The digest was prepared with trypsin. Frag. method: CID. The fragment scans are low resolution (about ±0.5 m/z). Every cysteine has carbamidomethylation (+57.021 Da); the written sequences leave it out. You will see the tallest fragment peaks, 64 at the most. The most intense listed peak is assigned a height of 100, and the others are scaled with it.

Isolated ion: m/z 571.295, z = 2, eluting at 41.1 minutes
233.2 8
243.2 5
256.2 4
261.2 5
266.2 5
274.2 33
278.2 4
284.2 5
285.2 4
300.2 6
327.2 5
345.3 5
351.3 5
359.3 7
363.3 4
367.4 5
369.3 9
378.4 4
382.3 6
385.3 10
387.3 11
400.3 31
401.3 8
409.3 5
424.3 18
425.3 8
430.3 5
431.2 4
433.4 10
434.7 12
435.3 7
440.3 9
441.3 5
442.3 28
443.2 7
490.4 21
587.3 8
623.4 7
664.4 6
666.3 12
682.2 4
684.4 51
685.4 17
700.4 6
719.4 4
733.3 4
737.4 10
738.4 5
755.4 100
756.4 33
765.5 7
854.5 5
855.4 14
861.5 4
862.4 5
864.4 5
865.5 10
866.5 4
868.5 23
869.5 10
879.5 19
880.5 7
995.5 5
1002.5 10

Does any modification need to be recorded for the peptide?
Negative.

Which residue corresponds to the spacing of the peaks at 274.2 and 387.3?
That is a gap of 113.1, so it matches leucine or isoleucine (L/I) (residue mass 113.1).

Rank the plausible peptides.
SGEIAEIGTHK (confidence 99%)

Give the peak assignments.
- 284.2: y2
- 385.3: y3
- 442.3: y4
- 278.2: y5 2+
- 684.4: y6
- 755.4: y7
- 378.4: y7 2+
- 868.5: y8
- 434.7: y8 2+
- 274.2: b3
- 387.3: b4
- 587.3: b6
- 700.4: b7
- 995.5: b10
- 266.2: y2-H2O
- 424.3: y4-H2O
- 666.3: y6-H2O
- 737.4: y7-H2O
- 490.4: y9-H2O 2+
- 256.2: b3-H2O
- 369.3: b4-H2O
- 440.3: b5-H2O
- 359.3: a4
- 430.3: a5
- 443.2: y4 isotope
- 685.4: y6 isotope
- 756.4: y7 isotope
- 869.5: y8 isotope

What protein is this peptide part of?
ABC transporter (B9G79_17505, A0A1Z3NCP7, Bdellovibrio bacteriovorus), residues 545 to 555.

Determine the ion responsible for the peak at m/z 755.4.
The peak at m/z 755.4 is y7: the last 7 residues (AEIGTHK), charge 1+.